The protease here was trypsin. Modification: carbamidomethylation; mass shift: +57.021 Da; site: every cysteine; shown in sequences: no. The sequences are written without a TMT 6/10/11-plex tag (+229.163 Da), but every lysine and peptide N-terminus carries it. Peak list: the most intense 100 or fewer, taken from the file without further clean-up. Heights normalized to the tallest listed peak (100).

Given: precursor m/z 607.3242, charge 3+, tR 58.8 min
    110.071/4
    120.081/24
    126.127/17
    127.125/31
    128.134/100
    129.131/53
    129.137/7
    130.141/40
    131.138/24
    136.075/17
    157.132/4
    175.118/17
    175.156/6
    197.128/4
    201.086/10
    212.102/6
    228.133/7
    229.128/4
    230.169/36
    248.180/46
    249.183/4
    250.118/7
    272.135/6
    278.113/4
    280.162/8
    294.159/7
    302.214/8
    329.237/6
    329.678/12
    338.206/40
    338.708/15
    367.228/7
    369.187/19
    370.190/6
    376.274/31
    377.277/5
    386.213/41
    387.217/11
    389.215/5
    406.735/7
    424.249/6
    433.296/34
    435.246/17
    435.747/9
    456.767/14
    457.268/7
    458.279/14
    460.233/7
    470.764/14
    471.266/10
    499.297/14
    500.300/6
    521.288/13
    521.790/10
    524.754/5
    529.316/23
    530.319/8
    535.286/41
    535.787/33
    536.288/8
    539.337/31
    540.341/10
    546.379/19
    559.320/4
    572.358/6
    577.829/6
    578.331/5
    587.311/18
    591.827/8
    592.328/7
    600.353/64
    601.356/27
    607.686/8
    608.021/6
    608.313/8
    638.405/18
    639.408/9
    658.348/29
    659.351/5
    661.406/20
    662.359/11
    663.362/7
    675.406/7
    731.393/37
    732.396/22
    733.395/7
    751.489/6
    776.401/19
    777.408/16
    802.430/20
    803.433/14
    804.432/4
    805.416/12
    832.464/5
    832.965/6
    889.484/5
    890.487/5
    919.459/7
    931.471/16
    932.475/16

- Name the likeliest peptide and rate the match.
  {"VEAAMAELNYIPNR": 0.99}

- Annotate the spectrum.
  - reporter ion, 128.134
- b(4), 600.353
- reporter ion, 129.131
- y(3), 386.213
- reporter ion, 130.141
- b(5), 731.393
- cleaved tag, 230.169
- reporter ion, 127.125
- b(4) iso1, 601.356
- reporter ion, 131.138
- b(3), 529.316
- b(5) iso1, 732.396
- b(6), 802.430
- y(6), 776.401
- y(3)-NH3, 369.187
- reporter ion, 126.127
- y(1), 175.118
- imm Y, 136.075
- y(6) iso1, 777.408
- b(7), 931.471
- b(7) iso1, 932.475
- y(4), 499.297
- b(2), 458.279
- b(6) iso1, 803.433
- y(3) iso1, 387.217
- y(5), 662.359
- b(3) iso1, 530.319
- y(5) iso1, 663.362
- b(5) iso2, 733.395
- reporter ion, 129.137
- b(1), 329.237
- y(2)-NH3, 272.135
- a(4), 572.358
- y(3)-NH3 iso1, 370.190
- y(4) iso1, 500.300
- y(7), 889.484
- y(7) iso1, 890.487
- b(6) iso2, 804.432

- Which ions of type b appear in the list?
  b1, b2, b3, b4, b5, b6 and b7.